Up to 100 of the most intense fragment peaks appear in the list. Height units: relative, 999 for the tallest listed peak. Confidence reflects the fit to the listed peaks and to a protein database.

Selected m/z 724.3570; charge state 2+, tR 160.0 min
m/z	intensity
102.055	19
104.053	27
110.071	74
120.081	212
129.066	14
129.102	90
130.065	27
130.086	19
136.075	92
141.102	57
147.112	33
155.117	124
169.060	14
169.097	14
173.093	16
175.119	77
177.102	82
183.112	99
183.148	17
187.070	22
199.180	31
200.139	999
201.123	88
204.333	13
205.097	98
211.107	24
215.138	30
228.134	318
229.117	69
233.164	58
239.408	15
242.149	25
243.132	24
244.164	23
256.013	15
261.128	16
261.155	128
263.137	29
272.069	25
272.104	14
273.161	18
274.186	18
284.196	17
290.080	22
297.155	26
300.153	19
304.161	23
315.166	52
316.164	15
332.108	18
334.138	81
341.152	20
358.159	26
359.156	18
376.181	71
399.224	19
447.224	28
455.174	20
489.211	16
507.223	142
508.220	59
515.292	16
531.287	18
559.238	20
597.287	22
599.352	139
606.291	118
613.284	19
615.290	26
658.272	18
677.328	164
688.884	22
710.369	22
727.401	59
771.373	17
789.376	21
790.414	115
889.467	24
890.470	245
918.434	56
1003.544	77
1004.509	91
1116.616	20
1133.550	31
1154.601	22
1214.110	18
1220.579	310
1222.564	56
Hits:
  NISEDVLAVMDNK (confidence 99%)
Modified residues: none | Chemical formula: C60H102N16O23S | Calculated mass: 1446.7024 Da | Explained intensity: 54% | Bond coverage: 11 of 12 | From protein: Cytoskeleton-associated protein 5 (CKAP5, Q14008) | Measured neutral mass: 1446.699 Da
Annotation:
m/z 102.055: Imm-E
m/z 104.053: Imm-M
m/z 129.102: y1-H2O+
m/z 130.086: y1-NH3+
m/z 147.112: y1+
m/z 183.112: int(IS-H2O)
m/z 200.139: a2+
m/z 201.123: int(IS)
m/z 211.107: b2-NH3+
m/z 228.134: b2+
m/z 261.155: y2+
m/z 284.196: int(VLA)
m/z 297.155: b3-H2O+
m/z 315.166: b3+
m/z 332.108: int(SED)
m/z 359.156: y3-NH3+
m/z 376.181: y3+
m/z 399.224: int(DVLA)
m/z 489.211: y4-H2O+
m/z 507.223: y4+
m/z 559.238: b5+
m/z 606.291: y5+
m/z 677.328: y6+
m/z 790.414: y7+
m/z 1004.509: y9+
m/z 1133.550: y10+
m/z 1220.579: y11+

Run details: Species: Homo sapiens. Recorded for this sample: strain: K562; treatment: none (nuclear proteome); extract: nuclear extract, FASP digest; method: label-free, SAX fractionation; fraction: SAX pH 6. The data were collected using HCD fragmentation.